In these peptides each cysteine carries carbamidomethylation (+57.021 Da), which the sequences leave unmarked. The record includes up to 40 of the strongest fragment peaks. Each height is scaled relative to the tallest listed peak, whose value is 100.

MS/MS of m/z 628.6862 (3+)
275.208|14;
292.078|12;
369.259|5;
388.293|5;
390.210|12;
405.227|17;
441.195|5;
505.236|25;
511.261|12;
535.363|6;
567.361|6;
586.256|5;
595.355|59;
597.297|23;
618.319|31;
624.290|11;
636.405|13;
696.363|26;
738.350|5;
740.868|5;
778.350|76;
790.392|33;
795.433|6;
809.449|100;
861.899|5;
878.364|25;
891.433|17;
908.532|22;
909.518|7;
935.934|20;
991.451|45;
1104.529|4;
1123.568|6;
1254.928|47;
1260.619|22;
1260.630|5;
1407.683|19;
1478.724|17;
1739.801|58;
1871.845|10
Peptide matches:
- [+42.0106]-MAVPAALILRESPSMKK: 60%
Measured neutral mass: 1883.037 Da
Peak labels: 275.208 y2 | 696.363 b7 | 809.449 b8

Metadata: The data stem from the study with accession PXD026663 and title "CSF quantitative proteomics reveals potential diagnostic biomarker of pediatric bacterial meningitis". Sample origin: Homo sapiens. Label-free proteomics of cerebrospinal fluid from children with bacterial meningitis, viral meningitis and non-infected hospital controls. The aim is to find proteins that distinguish bacterial meningitis from the other groups as diagnostic biomarkers. Sample conditions: material: cerebrospinal fluid. The digestion used trypsin. Recorded on Q Exactive. Where isotope peaks gave a fragment's charge, it was converted to its singly charged m/z.